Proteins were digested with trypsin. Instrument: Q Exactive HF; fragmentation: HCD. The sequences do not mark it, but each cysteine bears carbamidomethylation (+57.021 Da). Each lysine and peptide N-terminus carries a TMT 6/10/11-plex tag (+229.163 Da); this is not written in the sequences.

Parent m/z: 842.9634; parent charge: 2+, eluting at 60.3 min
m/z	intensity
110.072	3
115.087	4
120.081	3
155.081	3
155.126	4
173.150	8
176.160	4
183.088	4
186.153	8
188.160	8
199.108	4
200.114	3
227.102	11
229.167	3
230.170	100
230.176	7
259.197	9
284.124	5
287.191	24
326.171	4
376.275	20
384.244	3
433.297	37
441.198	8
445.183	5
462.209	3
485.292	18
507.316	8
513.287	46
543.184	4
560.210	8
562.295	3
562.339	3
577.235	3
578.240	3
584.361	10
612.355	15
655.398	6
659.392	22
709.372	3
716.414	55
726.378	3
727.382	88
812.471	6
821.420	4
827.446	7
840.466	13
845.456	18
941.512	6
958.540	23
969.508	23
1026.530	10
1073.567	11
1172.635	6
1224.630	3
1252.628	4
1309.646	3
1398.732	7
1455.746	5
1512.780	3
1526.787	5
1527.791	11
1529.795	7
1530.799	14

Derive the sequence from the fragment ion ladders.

Precursor record: m/z 842.9634 | charge 2+ | neutral mass 1683.912 Da.

The y ions, taken from the C-terminus, build up from water plus a proton (19.018):
y1 376.275: +357.257 = K(+229.16)
y2 433.297: +57.022 = G
y3 562.339: +129.042 = E
y4 659.392: +97.053 = P
y5 716.414: +57.022 = G
y6 845.456: +129.042 = E
y7 958.540: +113.084 = L/I
y8 1073.567: +115.027 = D
y9 1172.635: +99.068 = V
y11 1398.732: +226.097 = perhaps E + P (order unknown)
Subtracting the last y ion from MH+: 286.19 = G with the terminal +229.16

Here is the b series, read from the N-terminus and starting from a proton (1.007):
b1 287.191: +286.184 = G with the terminal +229.16
b2 384.244: +97.053 = P
b3 513.287: +129.043 = E
b4 612.355: +99.068 = V
b5 727.382: +115.027 = D
b6 840.466: +113.084 = L/I
b7 969.508: +129.042 = E
b8 1026.530: +57.022 = G
b10 1252.628: +226.098 = perhaps E + P (order unknown)
b11 1309.646: +57.018 = G
Subtracting water and the last b ion from MH+: 357.26 = K(+229.16)

The matched peptide reads GPEVDIEGPEGK and has a calculated mass of 1683.909 Da. Telling L from I takes more than these masses.

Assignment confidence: firm
Assigned peaks:
m/z 376.275: y1 +K
m/z 433.297: y2 +G
m/z 562.339: y3 +E
m/z 659.392: y4 +P
m/z 716.414: y5 +G
m/z 845.456: y6 +E
m/z 958.540: y7 +I
m/z 1073.567: y8 +D
m/z 1172.635: y9 +V
m/z 1398.732: y11 +PE
m/z 287.191: b1 +G
m/z 384.244: b2 +P
m/z 513.287: b3 +E
m/z 612.355: b4 +V
m/z 727.382: b5 +D
m/z 840.466: b6 +I
m/z 969.508: b7 +E
m/z 1026.530: b8 +G
m/z 1252.628: b10 +PE
m/z 1309.646: b11 +G
m/z 827.446: y6-H2O
m/z 941.512: y7-NH3
m/z 709.372: b5-H2O
m/z 259.197: a1
m/z 485.292: a3
m/z 584.361: a4
m/z 812.471: a6
m/z 1224.630: a10
m/z 155.081: int(GP)
m/z 199.108: int(PE-CO)
m/z 227.102: int(PE)
m/z 284.124: int(EGP)
m/z 326.171: int(PEV)
m/z 441.198: int(PEVD)
m/z 230.170: intact tag